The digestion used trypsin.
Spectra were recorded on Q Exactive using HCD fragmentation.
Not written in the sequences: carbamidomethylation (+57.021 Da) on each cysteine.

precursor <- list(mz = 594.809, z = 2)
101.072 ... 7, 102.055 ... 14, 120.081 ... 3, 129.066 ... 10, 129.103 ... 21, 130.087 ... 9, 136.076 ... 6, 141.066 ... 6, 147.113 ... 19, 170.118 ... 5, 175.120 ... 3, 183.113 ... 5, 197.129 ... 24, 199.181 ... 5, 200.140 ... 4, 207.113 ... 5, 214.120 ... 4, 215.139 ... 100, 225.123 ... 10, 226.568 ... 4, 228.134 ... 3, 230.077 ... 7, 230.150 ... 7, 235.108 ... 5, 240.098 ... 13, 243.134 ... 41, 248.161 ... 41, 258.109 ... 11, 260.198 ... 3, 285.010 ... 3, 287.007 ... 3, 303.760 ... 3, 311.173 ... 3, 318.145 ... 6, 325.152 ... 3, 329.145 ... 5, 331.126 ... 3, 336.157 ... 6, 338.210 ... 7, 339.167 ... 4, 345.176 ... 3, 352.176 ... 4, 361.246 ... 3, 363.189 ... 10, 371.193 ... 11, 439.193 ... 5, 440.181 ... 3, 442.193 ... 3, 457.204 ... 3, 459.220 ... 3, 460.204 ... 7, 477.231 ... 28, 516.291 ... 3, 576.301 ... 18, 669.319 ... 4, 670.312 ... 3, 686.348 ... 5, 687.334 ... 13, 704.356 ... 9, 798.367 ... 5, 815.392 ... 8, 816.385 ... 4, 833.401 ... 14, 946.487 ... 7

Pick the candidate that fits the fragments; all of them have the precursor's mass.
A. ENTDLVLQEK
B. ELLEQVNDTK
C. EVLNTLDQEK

B.

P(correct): 0.99
Matched peaks: 101.072 = imm. Q, 102.055 = a1, 129.103 = y1-H2O, 130.087 = y1-NH3, 147.113 = y1, 200.140 = internal-QV-CO, 214.120 = internal-VN, 215.139 = a2, 225.123 = b2-H2O, 228.134 = internal-QV, 230.077 = internal-ND, 230.150 = y2-H2O, 240.098 = internal-EQ-H2O, 243.134 = b2, 248.161 = y2, 258.109 = internal-EQ, 329.145 = internal-VND, 331.126 = internal-NDT, 338.210 = b3-H2O, 345.176 = y3-H2O, 363.189 = y3, 371.193 = internal-LEQ, 457.204 = internal-QVND, 459.220 = y4-H2O, 460.204 = y4-NH3, 477.231 = y4, 576.301 = y5, 686.348 = y6-H2O, 687.334 = y6-NH3, 704.356 = y6, 815.392 = y7-H2O, 833.401 = y7, 946.487 = y8